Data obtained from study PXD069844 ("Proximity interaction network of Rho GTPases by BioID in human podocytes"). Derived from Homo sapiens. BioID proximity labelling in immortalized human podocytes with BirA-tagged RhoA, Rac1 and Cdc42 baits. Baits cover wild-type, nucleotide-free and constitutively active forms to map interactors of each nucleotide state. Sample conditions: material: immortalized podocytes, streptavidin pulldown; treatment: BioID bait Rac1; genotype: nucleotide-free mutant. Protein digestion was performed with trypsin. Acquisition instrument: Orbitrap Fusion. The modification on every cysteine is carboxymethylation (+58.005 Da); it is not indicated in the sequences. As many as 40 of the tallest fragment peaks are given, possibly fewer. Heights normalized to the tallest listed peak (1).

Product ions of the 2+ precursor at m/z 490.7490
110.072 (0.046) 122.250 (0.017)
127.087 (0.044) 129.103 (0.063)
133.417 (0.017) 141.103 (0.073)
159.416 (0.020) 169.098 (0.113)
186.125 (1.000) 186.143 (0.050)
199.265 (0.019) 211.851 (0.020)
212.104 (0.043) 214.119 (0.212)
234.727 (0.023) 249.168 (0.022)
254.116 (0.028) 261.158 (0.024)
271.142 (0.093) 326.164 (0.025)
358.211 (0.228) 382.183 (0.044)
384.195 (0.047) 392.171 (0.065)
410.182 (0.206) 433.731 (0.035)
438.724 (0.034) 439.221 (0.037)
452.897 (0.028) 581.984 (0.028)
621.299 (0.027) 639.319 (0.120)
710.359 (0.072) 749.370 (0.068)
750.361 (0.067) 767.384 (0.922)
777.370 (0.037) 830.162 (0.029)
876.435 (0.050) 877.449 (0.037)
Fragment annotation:
261.158	y2
358.211	y3
639.319	y6
710.359	y7
767.384	y8
384.195	y8++
433.731	y9++
214.119	b2
271.142	b3
129.103	y1-H2O
749.370	y8-H2O
750.361	y8-NH3
254.116	b3-NH3
186.125	a2
212.104	int. PN
110.072	imm H
First choice: NVGAGSHPNK
Estimated confidence: 0.99
Mass error: -0.1 ppm; Explained intensity: 74%; Bond coverage: 6 of 9; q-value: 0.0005; Taxon: Homo sapiens; Precursor neutral mass: 979.483 Da; Specificity: one end was not made by the enzyme; Order not fixed by the main ion series: G5-H7, N9-K10